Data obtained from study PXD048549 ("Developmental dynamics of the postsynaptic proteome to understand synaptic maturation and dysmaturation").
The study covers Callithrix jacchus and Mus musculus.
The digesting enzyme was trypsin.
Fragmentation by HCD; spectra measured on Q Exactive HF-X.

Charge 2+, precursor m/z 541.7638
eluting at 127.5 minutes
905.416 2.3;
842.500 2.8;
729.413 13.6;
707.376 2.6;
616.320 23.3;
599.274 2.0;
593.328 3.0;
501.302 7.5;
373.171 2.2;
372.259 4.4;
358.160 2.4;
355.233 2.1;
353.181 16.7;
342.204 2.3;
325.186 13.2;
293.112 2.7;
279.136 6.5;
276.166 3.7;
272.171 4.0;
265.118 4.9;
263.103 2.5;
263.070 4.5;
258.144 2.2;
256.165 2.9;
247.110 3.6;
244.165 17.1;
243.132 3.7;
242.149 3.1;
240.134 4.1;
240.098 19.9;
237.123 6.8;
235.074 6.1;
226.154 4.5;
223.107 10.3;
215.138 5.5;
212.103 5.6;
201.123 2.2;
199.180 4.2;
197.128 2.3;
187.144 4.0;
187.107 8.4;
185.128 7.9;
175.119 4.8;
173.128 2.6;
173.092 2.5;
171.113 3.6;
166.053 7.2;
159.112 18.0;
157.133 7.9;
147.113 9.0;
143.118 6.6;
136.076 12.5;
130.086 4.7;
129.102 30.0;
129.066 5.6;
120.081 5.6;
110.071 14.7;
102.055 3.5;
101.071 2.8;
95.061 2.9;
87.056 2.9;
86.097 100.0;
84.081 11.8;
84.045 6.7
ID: TC(cm)INPVYSK
Estimated probability: 99%
Modified residues: carboxymethylation on C2
Molecular formula: C47H75N11O16S
Error: +1.5 ppm
Bond coverage: 4 of 8
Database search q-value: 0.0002
Neutral mass: 1081.513 Da
Order not shown by the fragments: T1-C2, P5-S8
Marked peaks:
imm(L/I): 86.097
y1-H2O: 129.102
internal INP: 325.186
imm(Y): 136.076
imm(K-NH3): 84.081
y1: 147.113
a2: 235.074
y1-NH3: 130.086
b2: 263.070
y5: 593.328
imm(N): 87.056
y6: 707.376